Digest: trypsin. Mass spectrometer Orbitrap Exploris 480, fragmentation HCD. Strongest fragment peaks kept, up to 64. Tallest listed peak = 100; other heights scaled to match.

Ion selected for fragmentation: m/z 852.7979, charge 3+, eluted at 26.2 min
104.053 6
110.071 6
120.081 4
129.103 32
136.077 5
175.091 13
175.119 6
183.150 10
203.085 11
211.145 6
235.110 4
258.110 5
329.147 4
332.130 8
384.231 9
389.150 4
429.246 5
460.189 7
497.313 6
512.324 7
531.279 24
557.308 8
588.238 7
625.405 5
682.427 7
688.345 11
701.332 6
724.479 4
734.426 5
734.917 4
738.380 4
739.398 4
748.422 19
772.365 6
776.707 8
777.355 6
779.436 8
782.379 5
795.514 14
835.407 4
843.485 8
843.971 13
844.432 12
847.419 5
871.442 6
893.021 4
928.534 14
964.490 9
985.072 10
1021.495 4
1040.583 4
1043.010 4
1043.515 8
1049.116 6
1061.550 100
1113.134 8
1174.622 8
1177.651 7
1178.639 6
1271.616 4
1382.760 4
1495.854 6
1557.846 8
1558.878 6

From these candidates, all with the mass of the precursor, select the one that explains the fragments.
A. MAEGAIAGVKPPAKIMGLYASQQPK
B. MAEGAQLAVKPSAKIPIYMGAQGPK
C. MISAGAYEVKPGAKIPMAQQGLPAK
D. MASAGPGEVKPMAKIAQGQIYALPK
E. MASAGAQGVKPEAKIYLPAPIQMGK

B, peptide MAEGAQLAVKPSAKIPIYMGAQGPK.

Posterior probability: 0.99
What each peak is:
104.053  imm M
129.103  y1-H2O
136.077  imm Y
175.091  a2
183.150  int. IP-CO
203.085  b2
211.145  int. IP
258.110  int. AEG
329.147  int. AEGA
332.130  b3
389.150  b4
429.246  y4
460.189  b5
497.313  int. PSAKI
531.279  y10++
557.308  y6
588.238  b6
688.345  y7
701.332  b7
748.422  b15++
772.365  b8
779.436  y15++
843.485  y16++
871.442  b9
893.021  y17++
928.534  y18++
964.490  y9
985.072  y19++
1040.583  y20-NH3++
1049.116  y20++
1061.550  y10
1113.134  y22++
1174.622  y11
1177.651  y23++
1382.760  b14
1495.854  b15
1557.846  y15